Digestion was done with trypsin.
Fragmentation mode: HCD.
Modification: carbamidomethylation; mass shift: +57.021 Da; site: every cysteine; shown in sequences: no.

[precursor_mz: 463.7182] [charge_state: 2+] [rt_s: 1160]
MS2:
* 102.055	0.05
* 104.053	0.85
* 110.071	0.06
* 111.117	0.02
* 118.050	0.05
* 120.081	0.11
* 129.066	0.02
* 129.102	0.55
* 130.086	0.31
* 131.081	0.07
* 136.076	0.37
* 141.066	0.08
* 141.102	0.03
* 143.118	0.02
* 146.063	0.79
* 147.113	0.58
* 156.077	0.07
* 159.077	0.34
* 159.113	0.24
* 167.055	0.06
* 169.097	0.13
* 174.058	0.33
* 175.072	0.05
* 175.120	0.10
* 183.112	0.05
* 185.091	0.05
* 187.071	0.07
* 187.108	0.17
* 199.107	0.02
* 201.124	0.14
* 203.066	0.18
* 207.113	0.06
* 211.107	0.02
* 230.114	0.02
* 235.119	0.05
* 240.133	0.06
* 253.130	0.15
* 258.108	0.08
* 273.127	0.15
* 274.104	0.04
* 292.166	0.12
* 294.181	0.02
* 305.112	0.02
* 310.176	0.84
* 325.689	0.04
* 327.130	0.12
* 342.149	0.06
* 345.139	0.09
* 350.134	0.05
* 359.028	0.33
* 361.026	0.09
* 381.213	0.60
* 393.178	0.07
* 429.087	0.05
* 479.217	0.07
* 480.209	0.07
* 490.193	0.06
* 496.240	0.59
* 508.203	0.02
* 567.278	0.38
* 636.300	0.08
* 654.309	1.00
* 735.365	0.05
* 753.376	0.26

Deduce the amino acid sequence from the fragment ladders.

The precursor sits at m/z 463.7182 with charge 2+, so the neutral mass is 925.422 Da.

Reading from the C-terminal end, the y series starts at water plus a proton (19.018):
y1 147.113: +128.095 = K
y2 310.176: +163.063 = Y
y3 381.213: +71.037 = A
y4 496.240: +115.027 = D
y5 567.278: +71.038 = A
y6 654.309: +87.031 = S
y7 753.376: +99.067 = V
Difference between MH+ and the last y ion: 173.05 = M with the terminal +42.01

b ladder from the N-terminus, baseline proton = 1.007:
b1 174.058: +173.051 = M with the terminal +42.01
b2 273.127: +99.069 = V

This spectrum was matched to (+42.01)-MVSADAYK, which has a computed mass of 925.422 Da.

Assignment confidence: 99%
Marked peaks:
104.05 → imm(M)
129.10 → y(1)-H2O
130.09 → y(1)-NH3
131.08 → SA-CO internal
136.08 → imm(Y)
141.07 → SA-H2O internal
146.06 → a(1)
147.11 → y(1)
159.08 → SA internal
159.11 → VS-CO internal
169.10 → VS-H2O internal
174.06 → b(1)
187.07 → AD internal
187.11 → VS internal
258.11 → ADA internal
273.13 → b(2)
274.10 → SAD internal
292.17 → y(2)-H2O
310.18 → y(2)
342.15 → b(3)-H2O
345.14 → SADA internal
350.13 → DAY internal
381.21 → y(3)
479.22 → y(4)-NH3
496.24 → y(4)
567.28 → y(5)
636.30 → y(6)-H2O
654.31 → y(6)
735.37 → y(7)-H2O
753.38 → y(7)